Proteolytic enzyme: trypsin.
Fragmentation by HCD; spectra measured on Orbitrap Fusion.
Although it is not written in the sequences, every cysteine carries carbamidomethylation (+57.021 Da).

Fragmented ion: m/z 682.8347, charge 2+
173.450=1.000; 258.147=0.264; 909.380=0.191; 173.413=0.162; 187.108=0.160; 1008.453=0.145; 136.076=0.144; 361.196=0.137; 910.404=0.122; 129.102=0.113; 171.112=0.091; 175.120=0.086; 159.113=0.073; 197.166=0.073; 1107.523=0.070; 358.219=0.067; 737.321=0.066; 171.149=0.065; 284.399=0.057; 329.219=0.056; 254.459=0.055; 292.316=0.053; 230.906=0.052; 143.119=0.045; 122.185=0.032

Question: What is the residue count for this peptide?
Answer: The peptide is 12 residues long.

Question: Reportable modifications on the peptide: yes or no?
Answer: Negative.

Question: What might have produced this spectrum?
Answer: SVAVVGDFNDWR (0.99)

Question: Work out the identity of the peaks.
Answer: 175.12 y(1) +R, 361.20 y(2) +W, 909.38 y(7), 1008.45 y(8) +V, 1107.52 y(9) +V, 187.11 b(2) +SV, 258.15 b(3) +A, 159.11 a(2)